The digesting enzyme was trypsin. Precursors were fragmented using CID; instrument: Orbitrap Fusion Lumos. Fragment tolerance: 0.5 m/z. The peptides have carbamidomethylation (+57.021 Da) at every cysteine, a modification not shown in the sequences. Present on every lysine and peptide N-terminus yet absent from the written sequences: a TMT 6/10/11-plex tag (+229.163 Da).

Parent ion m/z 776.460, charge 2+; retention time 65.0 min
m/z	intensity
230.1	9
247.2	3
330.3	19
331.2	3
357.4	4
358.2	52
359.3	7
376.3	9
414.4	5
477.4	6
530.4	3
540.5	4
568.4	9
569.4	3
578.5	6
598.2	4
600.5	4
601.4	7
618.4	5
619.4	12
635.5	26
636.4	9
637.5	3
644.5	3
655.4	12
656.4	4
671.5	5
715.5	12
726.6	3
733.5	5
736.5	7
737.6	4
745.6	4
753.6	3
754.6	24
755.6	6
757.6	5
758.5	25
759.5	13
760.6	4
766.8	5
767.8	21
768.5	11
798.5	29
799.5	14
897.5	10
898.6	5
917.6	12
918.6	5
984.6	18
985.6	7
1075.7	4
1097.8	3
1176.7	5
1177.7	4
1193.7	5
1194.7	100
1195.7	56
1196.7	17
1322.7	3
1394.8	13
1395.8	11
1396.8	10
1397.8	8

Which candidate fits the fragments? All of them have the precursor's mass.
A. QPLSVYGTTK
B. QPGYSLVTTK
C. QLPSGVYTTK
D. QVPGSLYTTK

A, which is QPLSVYGTTK. How many b and y ions does each candidate match? 17 for A, 9 for B, 12 for C and 8 for D.

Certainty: near certain, 99%
Fragment annotation:
a1 330.3
b1 358.2
y1 376.3
y2 477.4
b3 568.4
b3+i 569.4
y3 578.5
y4-NH3 618.4
y4 635.5
y4+i 636.4
b4 655.4
b4+i 656.4
a5 726.6
b5-H2O 736.5
b5 754.6
b5+i 755.6
prec-H2O^2 767.8
y5 798.5
y5+i 799.5
y6 897.5
y6+i 898.6
b6 917.6
b6+i 918.6
y7 984.6
y7+i 985.6
b8 1075.7
y8 1097.8
y9 1194.7
y9+i 1195.7